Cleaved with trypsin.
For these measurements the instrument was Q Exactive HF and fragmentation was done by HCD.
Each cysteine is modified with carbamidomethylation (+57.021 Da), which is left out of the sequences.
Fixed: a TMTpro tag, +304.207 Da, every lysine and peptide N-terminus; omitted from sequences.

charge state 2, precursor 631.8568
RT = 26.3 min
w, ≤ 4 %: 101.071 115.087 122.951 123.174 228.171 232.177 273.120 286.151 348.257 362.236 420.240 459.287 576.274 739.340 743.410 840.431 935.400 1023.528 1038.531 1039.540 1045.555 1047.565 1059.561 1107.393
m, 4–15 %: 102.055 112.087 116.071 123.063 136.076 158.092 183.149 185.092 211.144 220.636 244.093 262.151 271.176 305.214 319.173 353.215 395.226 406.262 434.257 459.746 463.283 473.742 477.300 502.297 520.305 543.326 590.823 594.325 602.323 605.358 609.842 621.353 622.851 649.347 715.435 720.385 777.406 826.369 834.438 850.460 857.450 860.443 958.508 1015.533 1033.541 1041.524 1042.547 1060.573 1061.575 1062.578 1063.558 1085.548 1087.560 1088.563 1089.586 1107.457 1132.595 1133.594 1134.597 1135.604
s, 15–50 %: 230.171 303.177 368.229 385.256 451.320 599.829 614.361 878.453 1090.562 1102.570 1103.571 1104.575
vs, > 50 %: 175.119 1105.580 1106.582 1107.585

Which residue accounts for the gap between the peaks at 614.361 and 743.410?
Between the peaks lies a gap of 129.049, matching glutamate (E), for which the residue mass is 129.043.

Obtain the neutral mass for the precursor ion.
It comes to 1261.699 Da, via (m/z − 1.00728) × 2.

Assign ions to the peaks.
175.119 -> y1, 368.229 -> y3-NH3, 614.361 -> y6, 878.453 -> b6, 385.256 -> y3, 777.406 -> b5, 305.214 -> tag ion, 649.347 -> b3, 406.262 -> b1, 158.092 -> y1-NH3, 720.385 -> b4, 850.460 -> a6, 622.851 -> parent-H2O++, 112.087 -> R-NH3 immonium, 102.055 -> E immonium, 857.450 -> y8, 271.176 -> y2-NH3, 860.443 -> b6-H2O, 543.326 -> y5, 520.305 -> b2, 502.297 -> b2-H2O, 621.353 -> a3, 743.410 -> y7

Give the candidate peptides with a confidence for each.
TNEAGTPLR
Match probability: 99%
Close rivals: none in contention